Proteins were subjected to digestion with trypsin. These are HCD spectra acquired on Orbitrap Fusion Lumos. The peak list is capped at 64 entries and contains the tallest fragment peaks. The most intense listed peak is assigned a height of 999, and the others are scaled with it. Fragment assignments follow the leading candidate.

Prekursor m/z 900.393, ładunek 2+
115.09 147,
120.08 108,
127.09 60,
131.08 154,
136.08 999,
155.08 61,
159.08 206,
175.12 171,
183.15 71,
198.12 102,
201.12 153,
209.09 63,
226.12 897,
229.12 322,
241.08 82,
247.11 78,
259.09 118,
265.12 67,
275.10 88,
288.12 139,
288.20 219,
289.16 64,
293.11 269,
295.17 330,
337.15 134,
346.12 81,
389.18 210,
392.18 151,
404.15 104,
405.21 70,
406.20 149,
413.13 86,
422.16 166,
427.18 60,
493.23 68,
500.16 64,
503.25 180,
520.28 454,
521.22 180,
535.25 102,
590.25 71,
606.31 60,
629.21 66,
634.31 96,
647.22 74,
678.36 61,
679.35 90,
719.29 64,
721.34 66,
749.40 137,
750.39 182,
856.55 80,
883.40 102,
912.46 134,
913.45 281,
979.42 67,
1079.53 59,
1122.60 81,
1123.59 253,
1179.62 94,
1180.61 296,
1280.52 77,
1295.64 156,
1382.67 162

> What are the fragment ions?
295.17 is y2 +YL, 520.28 is y4 +PQ, 229.12 is b2 +VE, 392.18 is b3 +Y, 521.22 is b4 +E, 634.31 is b5 +L, 721.34 is b6 +S, 979.42 is b8 +EE, 1280.52 is b11 +GDE, 405.21 is y3-H2O, 406.20 is y3-NH3, 503.25 is y4-NH3, 201.12 is a2, 493.23 is a4, 606.31 is a5, 346.12 is int(SEE), 389.18 is int(PQY), 404.15 is int(EYE-H2O), 422.16 is int(EYE), 136.08 is imm(Y)

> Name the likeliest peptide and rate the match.
- VEYELSEEGDEPQYL (very strong, 99%)

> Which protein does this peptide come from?
Fibronectin (FN1, P02751), residues 752 to 766.

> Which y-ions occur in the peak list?
y2 and y4.

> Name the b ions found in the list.
b2, b3, b4, b5, b6, b8 and b11.